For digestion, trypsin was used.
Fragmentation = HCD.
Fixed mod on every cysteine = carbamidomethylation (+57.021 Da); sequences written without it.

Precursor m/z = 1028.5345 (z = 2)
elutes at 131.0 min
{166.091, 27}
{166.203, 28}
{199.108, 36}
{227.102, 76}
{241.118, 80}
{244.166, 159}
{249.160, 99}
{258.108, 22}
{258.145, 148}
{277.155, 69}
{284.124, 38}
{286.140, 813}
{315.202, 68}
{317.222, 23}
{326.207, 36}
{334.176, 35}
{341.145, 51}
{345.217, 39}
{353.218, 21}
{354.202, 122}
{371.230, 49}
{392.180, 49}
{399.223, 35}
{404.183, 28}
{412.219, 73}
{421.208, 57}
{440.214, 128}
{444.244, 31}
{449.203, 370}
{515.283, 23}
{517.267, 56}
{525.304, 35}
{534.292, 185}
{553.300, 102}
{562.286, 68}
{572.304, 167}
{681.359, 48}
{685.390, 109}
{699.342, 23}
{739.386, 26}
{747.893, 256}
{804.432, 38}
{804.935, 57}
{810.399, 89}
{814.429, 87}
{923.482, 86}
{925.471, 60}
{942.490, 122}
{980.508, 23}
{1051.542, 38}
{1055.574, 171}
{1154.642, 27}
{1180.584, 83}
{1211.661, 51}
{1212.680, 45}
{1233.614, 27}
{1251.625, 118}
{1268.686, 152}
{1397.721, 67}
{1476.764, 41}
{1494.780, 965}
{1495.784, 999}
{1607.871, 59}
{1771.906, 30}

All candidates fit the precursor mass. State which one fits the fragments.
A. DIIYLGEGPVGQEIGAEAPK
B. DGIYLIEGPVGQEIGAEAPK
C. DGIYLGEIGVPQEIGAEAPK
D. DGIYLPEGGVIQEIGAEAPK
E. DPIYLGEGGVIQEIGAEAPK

D fits best. The counts of b and y ions that match are 8 for A, 15 for B, 15 for C, 20 for D and 13 for E.

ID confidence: 99%
Fragment matches:
m/z 1495.784: y15+ iso1
m/z 1494.780: y15+
m/z 286.140: b3+
m/z 449.203: b4+
m/z 747.893: y15++
m/z 534.292: a5+
m/z 1055.574: y10+
m/z 572.304: y6+
m/z 244.166: y2+
m/z 1268.686: y13+
m/z 258.145: a3+
m/z 440.214: int. PEGGV
m/z 942.490: y9+
m/z 685.390: y7+
m/z 553.300: int. PEGGVI
m/z 249.160: int. IY-CO
m/z 814.429: y8+
m/z 227.102: int. PE
m/z 277.155: int. IY
m/z 562.286: b5+
m/z 315.202: y3+
m/z 1397.721: y14+
m/z 925.471: y9-NH3+
m/z 1607.871: y16+
m/z 804.935: y16++ iso1
m/z 421.208: a4+
m/z 1211.661: y12+
m/z 341.145: int. PEGG
m/z 1476.764: y15-H2O+
m/z 804.432: y16++
m/z 284.124: int. PEG
m/z 199.108: int. PE-CO
m/z 334.176: int. GIY
m/z 444.244: y4+
m/z 1154.642: y11+
m/z 739.386: y15-NH3++
m/z 515.283: y5+
m/z 258.108: int. QE